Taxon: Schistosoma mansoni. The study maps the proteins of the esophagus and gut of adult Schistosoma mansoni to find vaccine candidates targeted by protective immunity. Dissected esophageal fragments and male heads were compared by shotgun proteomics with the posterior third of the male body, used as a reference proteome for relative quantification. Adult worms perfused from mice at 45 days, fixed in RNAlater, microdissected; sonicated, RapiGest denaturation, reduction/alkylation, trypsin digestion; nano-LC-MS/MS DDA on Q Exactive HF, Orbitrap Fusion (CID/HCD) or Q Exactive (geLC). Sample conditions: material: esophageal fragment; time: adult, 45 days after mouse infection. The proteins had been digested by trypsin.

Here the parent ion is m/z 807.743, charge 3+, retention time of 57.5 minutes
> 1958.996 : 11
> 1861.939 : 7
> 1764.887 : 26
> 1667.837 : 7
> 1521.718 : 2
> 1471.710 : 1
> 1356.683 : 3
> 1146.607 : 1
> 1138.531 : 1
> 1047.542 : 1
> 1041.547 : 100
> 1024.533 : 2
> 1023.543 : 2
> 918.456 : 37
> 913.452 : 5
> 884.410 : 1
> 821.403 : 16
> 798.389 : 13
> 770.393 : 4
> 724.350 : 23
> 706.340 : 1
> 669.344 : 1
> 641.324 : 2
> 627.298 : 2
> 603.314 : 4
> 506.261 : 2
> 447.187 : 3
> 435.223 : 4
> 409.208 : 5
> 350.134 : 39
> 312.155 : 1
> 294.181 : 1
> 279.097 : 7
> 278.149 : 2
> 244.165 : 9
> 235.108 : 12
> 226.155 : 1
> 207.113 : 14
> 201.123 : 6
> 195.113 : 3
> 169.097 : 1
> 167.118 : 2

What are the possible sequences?
AYDIPPPPVDISDPRFPGNEPK
Confidence: 99%

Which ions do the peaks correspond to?
167.118 (internal PP-CO); 195.113 (internal PP); 201.123 (internal IS); 207.113 (a2); 226.155 (y2-H2O); 235.108 (b2); 244.165 (y2); 279.097 (internal YD); 294.181 (internal PPV); 312.155 (internal PVD); 350.134 (b3); 409.208 (internal PPVD); 506.261 (internal PPPVD); 603.314 (internal PPPPVD); 627.298 (internal PVDISD); 641.324 (y6); 669.344 (internal PRFPGN); 1023.543 (y9-H2O); 1041.547 (y9); 1356.683 (y12); 1471.710 (y13); 1667.837 (y15); 1764.887 (y16); 1861.939 (y17); 1958.996 (y18)